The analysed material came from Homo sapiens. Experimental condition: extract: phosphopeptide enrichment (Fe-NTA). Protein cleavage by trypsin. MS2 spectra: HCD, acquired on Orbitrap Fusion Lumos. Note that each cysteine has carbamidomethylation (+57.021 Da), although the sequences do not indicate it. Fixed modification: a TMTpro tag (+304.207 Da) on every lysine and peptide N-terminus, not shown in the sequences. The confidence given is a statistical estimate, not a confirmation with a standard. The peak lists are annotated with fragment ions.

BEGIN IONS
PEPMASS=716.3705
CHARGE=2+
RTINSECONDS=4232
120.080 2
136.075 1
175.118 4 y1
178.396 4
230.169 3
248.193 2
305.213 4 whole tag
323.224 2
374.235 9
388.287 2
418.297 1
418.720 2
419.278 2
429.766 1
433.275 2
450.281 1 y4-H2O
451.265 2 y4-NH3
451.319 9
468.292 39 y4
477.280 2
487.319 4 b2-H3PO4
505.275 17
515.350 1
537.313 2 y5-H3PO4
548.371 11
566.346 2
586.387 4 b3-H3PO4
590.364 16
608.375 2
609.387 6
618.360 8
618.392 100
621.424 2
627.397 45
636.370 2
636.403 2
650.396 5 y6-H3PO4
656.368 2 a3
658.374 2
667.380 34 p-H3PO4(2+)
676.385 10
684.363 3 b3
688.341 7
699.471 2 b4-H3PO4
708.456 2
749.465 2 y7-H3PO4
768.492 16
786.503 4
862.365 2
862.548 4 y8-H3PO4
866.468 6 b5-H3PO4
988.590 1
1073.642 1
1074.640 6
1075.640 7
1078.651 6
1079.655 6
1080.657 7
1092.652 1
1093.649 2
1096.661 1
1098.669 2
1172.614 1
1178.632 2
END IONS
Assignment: S(ph)LVIS(ph)PPVR - almost certain, 99%
Modified residues: phosphorylation on S1 and phosphorylation on S5
Elemental formula: C52[13C]7H105N13[15N]2O21P2
Calculated monoisotopic mass: 1430.7260 Da
Precursor error: +0.3 ppm
Intensity explained: 26%
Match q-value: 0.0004
Observed mass: 1430.726 Da
Residues the ladder does not order: S1-V3, I4-S5, P6-V8